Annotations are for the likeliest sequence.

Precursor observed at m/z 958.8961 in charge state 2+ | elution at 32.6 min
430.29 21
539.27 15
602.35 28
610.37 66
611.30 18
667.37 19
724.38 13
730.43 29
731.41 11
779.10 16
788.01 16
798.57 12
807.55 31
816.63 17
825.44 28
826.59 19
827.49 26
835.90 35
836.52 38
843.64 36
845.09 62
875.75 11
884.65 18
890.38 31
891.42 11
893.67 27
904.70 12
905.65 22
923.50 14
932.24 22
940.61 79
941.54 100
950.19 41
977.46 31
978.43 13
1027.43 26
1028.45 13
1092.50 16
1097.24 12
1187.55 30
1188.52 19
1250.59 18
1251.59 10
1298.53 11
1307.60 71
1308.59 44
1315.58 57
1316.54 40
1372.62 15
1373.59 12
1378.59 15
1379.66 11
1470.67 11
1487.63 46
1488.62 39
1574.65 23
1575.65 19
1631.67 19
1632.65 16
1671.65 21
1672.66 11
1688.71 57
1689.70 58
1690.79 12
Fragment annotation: 430.29 is y5, 539.27 is b5, 602.35 is y7, 610.37 is b6, 611.30 is b6 isotope, 667.37 is b7, 724.38 is b8, 730.43 is y8, 731.41 is y8 isotope, 788.01 is b16++, 825.44 is b9, 826.59 is b9 isotope, 843.64 is y18++, 845.09 is b18++, 890.38 is y9, 891.42 is y9 isotope, 950.19 is precursor-H2O++, 977.46 is y10, 978.43 is y10 isotope, 1027.43 is b11, 1028.45 is b11 isotope, 1092.50 is y11, 1187.55 is b12, 1188.52 is b12 isotope, 1250.59 is y13, 1251.59 is y13 isotope, 1298.53 is b13-NH3, 1307.60 is y14, 1308.59 is y14 isotope, 1315.58 is b13, 1316.54 is b13 isotope, 1372.62 is b14, 1373.59 is b14 isotope, 1378.59 is y15, 1379.66 is y15 isotope, 1470.67 is b15-NH3, 1487.63 is b15, 1488.62 is b15 isotope, 1574.65 is b16, 1575.65 is b16 isotope, 1631.67 is b17, 1632.65 is b17 isotope, 1671.65 is b18-NH3, 1672.66 is b18-NH3 isotope, 1688.71 is b18, 1689.70 is b18 isotope
Candidates:
- C[Carbamidomethyl]AGHLAGGTDSC[Carbamidomethyl]QGDSGGPL: confident
Mods: carbamidomethylation on C1 and carbamidomethylation on C12 | Precursor mass error: -0.6 ppm | Matched intensity: 71% | Cleavages seen: 15 of 19 | Protein match: Plasminogen (PLG, P00747) | Location: 745-764

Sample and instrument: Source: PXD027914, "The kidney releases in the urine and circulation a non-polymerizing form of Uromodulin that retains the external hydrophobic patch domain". Sample origin: Homo sapiens. Sample conditions: method: Orbitrap Fusion Lumos, chymotrypsin digest, CID. The peptides come from proteins digested with chymotrypsin. The technique used to fragment the peptides was CID. Low-resolution MS/MS; allow 0.5 m/z on fragment masses.